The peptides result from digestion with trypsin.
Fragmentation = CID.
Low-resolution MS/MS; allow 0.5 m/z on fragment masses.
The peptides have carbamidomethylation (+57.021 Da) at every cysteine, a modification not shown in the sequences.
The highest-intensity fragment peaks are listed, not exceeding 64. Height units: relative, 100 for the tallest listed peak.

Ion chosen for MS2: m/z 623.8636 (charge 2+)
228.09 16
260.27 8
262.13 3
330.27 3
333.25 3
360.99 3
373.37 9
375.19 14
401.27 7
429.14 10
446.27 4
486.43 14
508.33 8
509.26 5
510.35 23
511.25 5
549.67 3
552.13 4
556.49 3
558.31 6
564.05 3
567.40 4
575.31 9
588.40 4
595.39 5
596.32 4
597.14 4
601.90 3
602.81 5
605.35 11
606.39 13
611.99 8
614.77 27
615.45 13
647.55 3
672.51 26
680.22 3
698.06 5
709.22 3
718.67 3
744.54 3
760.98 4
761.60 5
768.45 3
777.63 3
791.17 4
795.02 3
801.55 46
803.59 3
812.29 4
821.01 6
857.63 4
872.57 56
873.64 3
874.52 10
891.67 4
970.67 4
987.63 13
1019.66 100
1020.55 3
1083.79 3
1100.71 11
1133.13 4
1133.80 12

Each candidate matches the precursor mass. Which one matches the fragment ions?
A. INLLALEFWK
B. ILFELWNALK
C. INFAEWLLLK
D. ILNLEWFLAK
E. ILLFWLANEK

C, INFAEWLLLK.

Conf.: 99%
Fragment matches:
228.09	b2
260.27	y2
373.37	y3
375.19	b3
401.27	y6^2
429.14	b4-NH3
446.27	b4
486.43	y4
510.35	y8^2
558.31	b5-NH3
567.40	y9^2
575.31	b5
614.77	prec-H2O^2
672.51	y5
801.55	y6
872.57	y7
873.64	y7 13C
874.52	b7
970.67	b8-NH3
987.63	b8
1019.66	y8
1020.55	y8 13C
1100.71	b9
1133.80	y9